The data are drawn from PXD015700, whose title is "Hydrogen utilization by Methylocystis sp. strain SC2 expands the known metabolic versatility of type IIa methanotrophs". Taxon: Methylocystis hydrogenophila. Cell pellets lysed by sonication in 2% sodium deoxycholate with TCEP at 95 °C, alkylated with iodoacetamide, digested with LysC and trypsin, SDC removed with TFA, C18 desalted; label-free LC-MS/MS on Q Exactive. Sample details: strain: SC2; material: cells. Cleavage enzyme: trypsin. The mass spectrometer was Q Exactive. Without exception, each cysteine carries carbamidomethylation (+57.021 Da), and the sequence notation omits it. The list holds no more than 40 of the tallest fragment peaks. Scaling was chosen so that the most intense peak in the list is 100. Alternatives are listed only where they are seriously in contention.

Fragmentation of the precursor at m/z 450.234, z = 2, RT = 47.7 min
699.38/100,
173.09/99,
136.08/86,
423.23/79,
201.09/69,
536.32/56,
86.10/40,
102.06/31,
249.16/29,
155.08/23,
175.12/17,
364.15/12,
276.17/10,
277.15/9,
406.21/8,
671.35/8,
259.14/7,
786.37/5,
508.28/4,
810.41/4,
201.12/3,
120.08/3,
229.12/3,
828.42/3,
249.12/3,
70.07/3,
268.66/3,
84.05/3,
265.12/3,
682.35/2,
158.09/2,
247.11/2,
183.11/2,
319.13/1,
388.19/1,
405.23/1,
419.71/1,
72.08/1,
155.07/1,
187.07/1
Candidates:
* AEYLFTR	0.99
Mods: none
Share of listed intensity explained: 91%
Backbone bonds with an ion: 6 of 6
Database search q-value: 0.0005
Measured neutral mass: 898.453 Da
Stretches of unproven order: none
Peak assignments: E-H2O immonium 84.05, L/I immonium 86.10, E immonium 102.06, F immonium 120.08, Y immonium 136.08, y1-NH3 158.09, a2 173.09, y1 175.12, b2 201.09, internal-FT 249.12, internal-YL-CO 249.16, y2-NH3 259.14, y4²⁺ 268.66, y2 276.17, internal-YL 277.15, b3 364.15, y3-H2O 405.23, y3-NH3 406.21, y3 423.23, y4 536.32, y5-NH3 682.35, y5 699.38, y6-H2O 810.41, y6 828.42